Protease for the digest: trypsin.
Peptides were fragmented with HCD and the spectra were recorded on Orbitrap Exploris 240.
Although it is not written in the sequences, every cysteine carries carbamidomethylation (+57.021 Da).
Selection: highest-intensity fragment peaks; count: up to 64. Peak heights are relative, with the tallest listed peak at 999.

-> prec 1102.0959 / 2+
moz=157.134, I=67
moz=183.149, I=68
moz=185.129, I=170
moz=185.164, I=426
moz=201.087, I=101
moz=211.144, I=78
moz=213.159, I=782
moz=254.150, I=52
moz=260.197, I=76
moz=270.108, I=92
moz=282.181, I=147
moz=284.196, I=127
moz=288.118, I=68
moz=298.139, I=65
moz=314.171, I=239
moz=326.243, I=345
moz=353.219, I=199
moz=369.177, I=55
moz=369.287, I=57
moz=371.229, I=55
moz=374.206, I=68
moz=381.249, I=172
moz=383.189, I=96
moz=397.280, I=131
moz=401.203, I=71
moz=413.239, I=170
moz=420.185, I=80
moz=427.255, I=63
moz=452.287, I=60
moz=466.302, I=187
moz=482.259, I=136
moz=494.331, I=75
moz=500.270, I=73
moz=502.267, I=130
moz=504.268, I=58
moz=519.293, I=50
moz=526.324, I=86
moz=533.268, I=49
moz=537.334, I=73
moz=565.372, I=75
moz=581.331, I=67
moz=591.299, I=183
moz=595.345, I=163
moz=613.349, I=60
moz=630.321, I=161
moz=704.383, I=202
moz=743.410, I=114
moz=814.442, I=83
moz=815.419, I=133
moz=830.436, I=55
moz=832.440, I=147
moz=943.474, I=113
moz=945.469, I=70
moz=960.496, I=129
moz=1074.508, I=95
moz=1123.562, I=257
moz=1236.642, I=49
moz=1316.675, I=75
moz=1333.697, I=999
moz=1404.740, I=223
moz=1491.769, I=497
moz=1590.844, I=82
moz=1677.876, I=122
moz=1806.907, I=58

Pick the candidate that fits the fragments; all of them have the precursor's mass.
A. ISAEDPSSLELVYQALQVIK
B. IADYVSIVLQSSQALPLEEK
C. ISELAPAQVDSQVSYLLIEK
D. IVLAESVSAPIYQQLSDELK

D, which is IVLAESVSAPIYQQLSDELK. Matches among the b and y ions: 2 for A, 2 for B, 0 for C and 19 for D.

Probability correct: 99%
Marked peaks: internal LA-CO at 157.134, internal PI-CO at 183.149, internal LA at 185.129, a2 at 185.164, internal AE at 201.087, internal PI at 211.144, b2 at 213.159, y2 at 260.197, internal AES-H2O at 270.108, internal API at 282.181, internal VLA at 284.196, internal AES at 288.118, internal LAE at 314.171, b3 at 326.243, a4 at 369.287, y3-H2O at 371.229, internal PIY at 374.206, b4 at 397.280, internal LAES at 401.203, internal VLAE at 413.239, internal YQQ at 420.185, internal PIYQ at 502.267, y4 at 504.268, b5 at 526.324, internal IYQQ at 533.268, y5 at 591.299, b6-H2O at 595.345, b6 at 613.349, internal PIYQQ at 630.321, y6 at 704.383, internal PIYQQL at 743.410, y7-NH3 at 815.419, y15-H2O^2 at 830.436, y7 at 832.440, y8-NH3 at 943.474, y8 at 960.496, y9 at 1123.562, y10 at 1236.642, y11-NH3 at 1316.675, y11 at 1333.697, y12 at 1404.740, y13 at 1491.769, y14 at 1590.844, y15 at 1677.876, y16 at 1806.907